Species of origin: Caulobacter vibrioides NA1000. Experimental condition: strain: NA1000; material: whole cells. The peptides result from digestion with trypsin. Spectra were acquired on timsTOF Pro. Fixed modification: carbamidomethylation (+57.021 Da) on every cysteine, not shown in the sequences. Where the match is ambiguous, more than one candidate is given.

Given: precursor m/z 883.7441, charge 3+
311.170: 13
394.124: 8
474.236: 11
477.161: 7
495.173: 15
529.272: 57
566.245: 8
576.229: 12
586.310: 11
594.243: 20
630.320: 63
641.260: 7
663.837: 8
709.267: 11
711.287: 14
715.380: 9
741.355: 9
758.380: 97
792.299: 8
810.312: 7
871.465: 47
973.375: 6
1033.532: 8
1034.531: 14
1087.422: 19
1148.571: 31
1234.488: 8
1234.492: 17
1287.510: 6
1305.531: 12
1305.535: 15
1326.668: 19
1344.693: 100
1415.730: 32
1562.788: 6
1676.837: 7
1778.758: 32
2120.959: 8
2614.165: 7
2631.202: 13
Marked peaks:
ion	m/z
y4	529.272
y5	630.320
y6	758.380
y7	871.465
y8	1034.531
y9	1148.571
y11	1344.693
y12	1415.730
y13	1562.788
y14	1676.837
b3	394.124
b4	495.173
b5	594.243
b6	709.267
b7	810.312
b8	973.375
b9	1087.422
b10	1234.488
b11	1305.531
b15	1778.758
b18	2120.959
y6-NH3	741.355
y11-H2O	1326.668
y11-H2O++	663.837
b4-H2O	477.161
b5-H2O	576.229
b7-H2O	792.299
b11-H2O	1287.510
a5	566.245
internal-PVN	311.170
internal-PVNY	474.236
internal-PVNYIQ	715.380
Candidate peptides: {"YDDTVDTYNFAPVNYIQTPQER": 0.99}
Modifications: none
Formula: C118H169N29O41
Precursor mass error: +2.8 ppm
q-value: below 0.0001
Protein match: TonB-dependent receptor (CCNA_02910, A0A0H3CBS1)
Location: 291-312
Measured neutral mass: 2648.210 Da